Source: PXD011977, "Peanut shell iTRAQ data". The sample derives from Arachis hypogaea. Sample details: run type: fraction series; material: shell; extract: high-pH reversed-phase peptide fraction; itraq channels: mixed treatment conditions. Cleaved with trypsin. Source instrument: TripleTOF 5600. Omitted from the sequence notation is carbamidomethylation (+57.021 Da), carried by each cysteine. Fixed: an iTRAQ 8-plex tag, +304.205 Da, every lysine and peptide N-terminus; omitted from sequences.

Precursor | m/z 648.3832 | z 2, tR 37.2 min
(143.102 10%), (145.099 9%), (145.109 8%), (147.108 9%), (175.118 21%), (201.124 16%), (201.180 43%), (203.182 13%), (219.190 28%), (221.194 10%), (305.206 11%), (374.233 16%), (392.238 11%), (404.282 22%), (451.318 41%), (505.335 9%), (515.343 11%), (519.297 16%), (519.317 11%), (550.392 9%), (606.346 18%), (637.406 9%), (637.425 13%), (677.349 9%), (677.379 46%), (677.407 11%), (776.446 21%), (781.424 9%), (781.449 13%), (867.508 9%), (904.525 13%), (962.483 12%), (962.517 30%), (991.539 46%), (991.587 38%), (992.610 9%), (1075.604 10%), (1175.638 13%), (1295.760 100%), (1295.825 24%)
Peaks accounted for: 175.118 y1+, 392.238 b1+, 505.335 b2+, 781.449 b4+, 904.525 y7+, 1295.760 parent+
Candidates: {"SLFEVLQR": 0.90}
Formula: C52[13C]7H98N15[15N]O16; Monoisotopic mass: 1294.7552 Da; Precursor error: -2.6 ppm; Backbone bonds with an ion: 4 of 7; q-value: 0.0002; Neutral mass: 1294.752 Da; Stretches of unproven order: F3-E4, V5-Q7